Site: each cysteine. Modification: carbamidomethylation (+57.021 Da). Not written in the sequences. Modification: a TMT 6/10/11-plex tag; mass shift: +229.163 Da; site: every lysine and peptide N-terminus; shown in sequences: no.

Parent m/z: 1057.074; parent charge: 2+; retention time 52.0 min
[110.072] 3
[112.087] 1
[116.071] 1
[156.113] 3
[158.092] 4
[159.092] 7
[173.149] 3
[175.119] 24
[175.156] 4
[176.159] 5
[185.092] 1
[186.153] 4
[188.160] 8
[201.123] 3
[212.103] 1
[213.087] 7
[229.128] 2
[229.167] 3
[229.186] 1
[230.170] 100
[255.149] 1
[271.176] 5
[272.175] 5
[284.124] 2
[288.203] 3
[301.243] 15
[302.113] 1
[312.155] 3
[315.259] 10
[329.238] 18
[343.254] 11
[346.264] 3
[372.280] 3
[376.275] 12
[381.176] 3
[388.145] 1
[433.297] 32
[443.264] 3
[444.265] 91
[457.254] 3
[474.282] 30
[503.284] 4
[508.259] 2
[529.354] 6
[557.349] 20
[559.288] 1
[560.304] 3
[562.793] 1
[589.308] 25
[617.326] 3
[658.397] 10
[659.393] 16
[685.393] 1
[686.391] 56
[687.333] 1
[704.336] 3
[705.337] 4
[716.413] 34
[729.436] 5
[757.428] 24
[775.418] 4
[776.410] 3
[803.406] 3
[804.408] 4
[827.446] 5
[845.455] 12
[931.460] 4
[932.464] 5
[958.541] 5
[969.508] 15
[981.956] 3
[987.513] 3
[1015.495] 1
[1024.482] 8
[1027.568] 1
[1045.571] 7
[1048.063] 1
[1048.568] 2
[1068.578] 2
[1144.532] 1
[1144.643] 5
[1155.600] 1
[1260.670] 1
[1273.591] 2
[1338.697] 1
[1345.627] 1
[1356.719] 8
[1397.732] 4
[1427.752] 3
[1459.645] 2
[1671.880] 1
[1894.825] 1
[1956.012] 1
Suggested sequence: VDIEAPDVSIEGPEGK (99%)
Elemental formula: C87[13C]8H155N19[15N]2O32; Calculated monoisotopic mass: 2112.1356 Da; Matched intensity: 67%; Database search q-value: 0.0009; Protein: AHNAK nucleoprotein (Ahnak, E9Q616); Protein's organism: Mus musculus; Stretches of unproven order: P6-D7, P13-E14
Fragment annotation:
| m/z | ion |
|---|---|
| 185.092 | internal PD-28 |
| 201.123 | internal SI |
| 213.087 | internal PD |
| 230.170 | intact tag |
| 284.124 | internal APD |
| 301.243 | a(1) |
| 312.155 | internal PDV |
| 329.238 | b(1) |
| 376.275 | y(1) |
| 433.297 | y(2) |
| 444.265 | b(2) |
| 529.354 | a(3) |
| 557.349 | b(3) |
| 658.397 | a(4) |
| 659.393 | y(4) |
| 686.391 | b(4) |
| 716.413 | y(5) |
| 729.436 | a(5) |
| 757.428 | b(5) |
| 827.446 | y(6)-18 |
| 845.455 | y(6) |
| 958.541 | y(7) |
| 969.508 | b(7) |
| 1027.568 | y(8)-18 |
| 1045.571 | y(8) |
| 1048.063 | parent-18^2+ |
| 1048.568 | parent-17^2+ |
| 1068.578 | b(8) |
| 1144.643 | y(9) |
| 1155.600 | b(9) |
| 1338.697 | y(11)-18 |
| 1356.719 | y(11) |
| 1397.732 | b(11) |
| 1427.752 | y(12) |

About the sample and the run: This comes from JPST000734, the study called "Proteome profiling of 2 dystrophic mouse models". The sample was obtained from Mus musculus. The sample: strain: C57BL/6 background; material: tibialis anterior muscle; health: mixed: healthy and Duchenne muscular dystrophy models; time: 16 weeks of age; multiplexed genotypes: wild type, mdx, mdx52 (3 mice each); fraction: IEF fraction 07. enzyme=trypsin. Data were collected with HCD fragmentation on Q Exactive.